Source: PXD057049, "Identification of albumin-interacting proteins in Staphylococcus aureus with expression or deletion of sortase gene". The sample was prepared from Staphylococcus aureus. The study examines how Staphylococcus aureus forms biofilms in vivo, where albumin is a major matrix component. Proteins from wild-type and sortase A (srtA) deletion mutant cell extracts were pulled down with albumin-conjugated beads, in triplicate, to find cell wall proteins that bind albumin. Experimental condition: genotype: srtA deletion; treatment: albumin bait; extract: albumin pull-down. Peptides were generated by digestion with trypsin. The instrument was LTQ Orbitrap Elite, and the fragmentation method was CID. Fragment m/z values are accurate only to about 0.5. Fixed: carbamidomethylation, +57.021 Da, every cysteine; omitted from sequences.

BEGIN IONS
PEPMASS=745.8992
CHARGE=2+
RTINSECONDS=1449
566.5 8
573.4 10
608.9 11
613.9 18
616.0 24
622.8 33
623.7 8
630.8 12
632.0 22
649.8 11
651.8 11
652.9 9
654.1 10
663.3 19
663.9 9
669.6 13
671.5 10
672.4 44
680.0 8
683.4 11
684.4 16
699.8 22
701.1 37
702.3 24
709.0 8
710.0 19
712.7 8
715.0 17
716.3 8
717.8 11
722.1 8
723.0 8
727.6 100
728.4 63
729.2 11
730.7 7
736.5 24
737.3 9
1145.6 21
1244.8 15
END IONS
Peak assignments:
622.8: b12^2
663.3: y6
672.4: b13^2
1145.6: b11
1244.8: b12
Candidate sequences:
* IIEGTARSM(+15.99)GIVVE	90%
Modifications: oxidation on M9 | Elemental formula: C63H111N17O22S | Precursor mass error: +1.9 ppm | Matched intensity: 18% | Bonds covered: 4 of 13 | Source protein: Large ribosomal subunit protein uL11 (rplK, P0A0F1) | Position in protein: 127-140 | Protein's organism: Staphylococcus aureus